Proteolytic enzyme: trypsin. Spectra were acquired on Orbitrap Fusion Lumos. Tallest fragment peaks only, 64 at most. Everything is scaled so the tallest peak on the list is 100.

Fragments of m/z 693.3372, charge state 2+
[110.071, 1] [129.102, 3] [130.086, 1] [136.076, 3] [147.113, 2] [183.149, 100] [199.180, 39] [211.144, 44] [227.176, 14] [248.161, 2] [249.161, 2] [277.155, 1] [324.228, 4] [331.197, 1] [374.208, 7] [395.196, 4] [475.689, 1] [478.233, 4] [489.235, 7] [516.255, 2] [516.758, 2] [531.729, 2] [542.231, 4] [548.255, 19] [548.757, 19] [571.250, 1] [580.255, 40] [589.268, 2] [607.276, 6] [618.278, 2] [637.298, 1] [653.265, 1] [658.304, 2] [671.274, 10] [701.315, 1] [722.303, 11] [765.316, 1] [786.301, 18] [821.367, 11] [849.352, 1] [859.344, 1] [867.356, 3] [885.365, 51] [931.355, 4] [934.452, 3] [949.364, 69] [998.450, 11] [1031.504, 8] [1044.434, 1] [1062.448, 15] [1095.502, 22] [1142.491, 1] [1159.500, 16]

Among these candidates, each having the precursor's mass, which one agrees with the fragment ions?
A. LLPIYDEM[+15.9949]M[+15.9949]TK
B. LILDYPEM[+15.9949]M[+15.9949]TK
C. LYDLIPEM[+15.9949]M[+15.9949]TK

A - LLPIYDEM[+15.9949]M[+15.9949]TK.

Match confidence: confident
Peak assignments: {"y1+": 147.113, "y2+": 248.161, "y3+": 395.196, "y4+": 542.231, "y5+": 671.274, "y6+": 786.301, "y7+": 949.364, "y8+": 1062.448, "y8++": 531.729, "y9+": 1159.500, "y9++": 580.255, "b2+": 227.176, "b3+": 324.228, "y1-H2O+": 129.102, "y1-NH3+": 130.086, "y3-CH4SO+": 331.197, "y4-CH4SO+": 478.233, "y5-CH4SO+": 607.276, "y5-H2O+": 653.265, "y6-CH4SO+": 722.303, "y7-CH4SO+": 885.365, "y7-H2O+": 931.355, "y8-CH4SO+": 998.450, "y8-H2O+": 1044.434, "y9-CH4SO+": 1095.502, "y9-CH4SO++": 548.255, "y9-H2O++": 571.250, "a2+": 199.180, "int. LP-CO": 183.149, "int. LP": 211.144, "int. IY-CO": 249.161, "int. IY": 277.155, "int. PIY": 374.208, "int. PIYD": 489.235, "int. PIYDE": 618.278, "int. PIYDEM[+15.9949]": 765.316, "immonium Y": 136.076, "y9-CH4SO++ M+1": 548.757}